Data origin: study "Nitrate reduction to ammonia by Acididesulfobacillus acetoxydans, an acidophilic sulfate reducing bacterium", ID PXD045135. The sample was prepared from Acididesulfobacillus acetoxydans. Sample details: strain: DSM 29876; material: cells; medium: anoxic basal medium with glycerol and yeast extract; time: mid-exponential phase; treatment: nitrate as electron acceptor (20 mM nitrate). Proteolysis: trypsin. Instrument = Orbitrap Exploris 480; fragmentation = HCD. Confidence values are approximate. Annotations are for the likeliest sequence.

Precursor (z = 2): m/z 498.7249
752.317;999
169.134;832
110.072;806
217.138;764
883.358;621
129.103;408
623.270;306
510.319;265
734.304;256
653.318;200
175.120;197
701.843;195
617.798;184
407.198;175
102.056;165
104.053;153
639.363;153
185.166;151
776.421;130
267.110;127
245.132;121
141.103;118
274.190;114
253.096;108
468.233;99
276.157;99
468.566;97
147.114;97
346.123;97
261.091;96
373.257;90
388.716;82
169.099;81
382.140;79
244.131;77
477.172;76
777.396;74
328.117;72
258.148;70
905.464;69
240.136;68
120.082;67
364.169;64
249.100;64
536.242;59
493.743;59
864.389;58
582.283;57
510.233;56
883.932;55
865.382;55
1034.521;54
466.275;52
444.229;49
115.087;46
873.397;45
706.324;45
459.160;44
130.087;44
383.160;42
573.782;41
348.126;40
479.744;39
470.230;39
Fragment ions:
y1+ +K	147.114
y2+ +E	276.157
y3+ +M	407.198
y4+ +E	536.242
y5+ +S	623.270
y6+ +E	752.317
y7+ +M	883.358
b2+ +LM	245.132
y1-H2O+	129.103
y1-NH3+	130.087
y2-H2O+	258.148
y6-H2O+	734.304
a2+	217.138
int(MES)	348.126
immonium E	102.056
immonium M	104.053
Best candidate: LMESEMEK
How sure: very strong
Alternatives: none close
Calculated monoisotopic mass: 995.4304 Da
Error: +4.9 ppm
Intensity explained: 43%
Backbone bonds with an ion: 7 of 7
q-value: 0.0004
Organism: Acididesulfobacillus acetoxydans
Order not fixed by the main ion series: none
Likely also present: VLKDHEPEHPAAEEEHEHVVR, charge 5, m/z 498.25; its peaks: y1+ 175.120, y2+ 274.190, y3+ 373.257, y4+ 510.319, y5+ 639.363, y6+ 776.421, y7+ 905.464